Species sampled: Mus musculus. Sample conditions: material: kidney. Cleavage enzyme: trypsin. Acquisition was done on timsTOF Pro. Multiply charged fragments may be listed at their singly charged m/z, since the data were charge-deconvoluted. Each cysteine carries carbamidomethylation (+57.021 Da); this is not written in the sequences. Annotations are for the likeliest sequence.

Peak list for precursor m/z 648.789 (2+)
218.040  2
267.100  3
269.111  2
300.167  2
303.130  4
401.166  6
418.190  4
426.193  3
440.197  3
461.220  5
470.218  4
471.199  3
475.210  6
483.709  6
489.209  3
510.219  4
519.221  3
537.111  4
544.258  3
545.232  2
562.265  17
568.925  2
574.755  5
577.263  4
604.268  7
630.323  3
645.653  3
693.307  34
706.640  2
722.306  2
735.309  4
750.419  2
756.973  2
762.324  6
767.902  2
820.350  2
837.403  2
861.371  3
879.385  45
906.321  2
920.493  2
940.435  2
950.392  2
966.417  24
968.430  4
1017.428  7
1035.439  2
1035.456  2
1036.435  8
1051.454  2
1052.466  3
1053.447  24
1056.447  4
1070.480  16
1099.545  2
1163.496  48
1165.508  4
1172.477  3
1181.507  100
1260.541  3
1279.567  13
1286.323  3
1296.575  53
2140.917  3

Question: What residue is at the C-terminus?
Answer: Proline, symbol P.

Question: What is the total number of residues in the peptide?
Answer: It has 11 residues.

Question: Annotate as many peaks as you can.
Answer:
418.190 y4
604.268 y5
735.309 y6
461.220 b4
562.265 b5
693.307 b6
879.385 b7
440.197 b7++
966.417 b8
483.709 b8++
1053.447 b9
1181.507 b10
401.166 y4-NH3
544.258 b5-H2O
545.232 b5-NH3
861.371 b7-H2O
1035.439 b9-H2O
1036.435 b9-NH3
1163.496 b10-H2O
1296.575 prec
303.130 SSQ internal
489.209 WSSQ internal

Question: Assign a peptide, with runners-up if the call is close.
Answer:
#1 KSNMTMWSSQP 0.99

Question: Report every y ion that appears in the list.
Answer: y4, y5 and y6.

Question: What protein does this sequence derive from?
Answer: Sushi domain-containing protein 2 (Susd2, Q9DBX3), residues 810 to 820.